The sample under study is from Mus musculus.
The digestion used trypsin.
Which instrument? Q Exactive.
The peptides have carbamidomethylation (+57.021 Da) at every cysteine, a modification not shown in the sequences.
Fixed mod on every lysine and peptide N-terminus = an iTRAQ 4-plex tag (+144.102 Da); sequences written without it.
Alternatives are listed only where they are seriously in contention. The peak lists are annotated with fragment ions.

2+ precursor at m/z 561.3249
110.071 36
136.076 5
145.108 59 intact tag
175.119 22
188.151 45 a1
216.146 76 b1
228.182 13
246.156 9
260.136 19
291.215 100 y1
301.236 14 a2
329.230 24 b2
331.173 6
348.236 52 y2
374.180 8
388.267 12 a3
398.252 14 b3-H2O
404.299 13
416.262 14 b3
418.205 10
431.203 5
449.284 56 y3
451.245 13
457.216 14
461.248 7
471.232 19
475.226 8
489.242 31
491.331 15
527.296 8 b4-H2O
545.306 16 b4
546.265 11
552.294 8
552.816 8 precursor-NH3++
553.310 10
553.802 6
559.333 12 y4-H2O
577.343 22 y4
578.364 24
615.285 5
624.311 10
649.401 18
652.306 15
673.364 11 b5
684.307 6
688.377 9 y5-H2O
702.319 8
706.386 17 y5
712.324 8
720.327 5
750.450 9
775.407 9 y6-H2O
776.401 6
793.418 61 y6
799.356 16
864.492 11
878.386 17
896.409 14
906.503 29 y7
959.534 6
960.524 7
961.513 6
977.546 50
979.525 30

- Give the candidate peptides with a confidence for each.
  AISEQTGK, almost certain

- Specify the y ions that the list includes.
  y1, y2, y3, y4, y5, y6 and y7.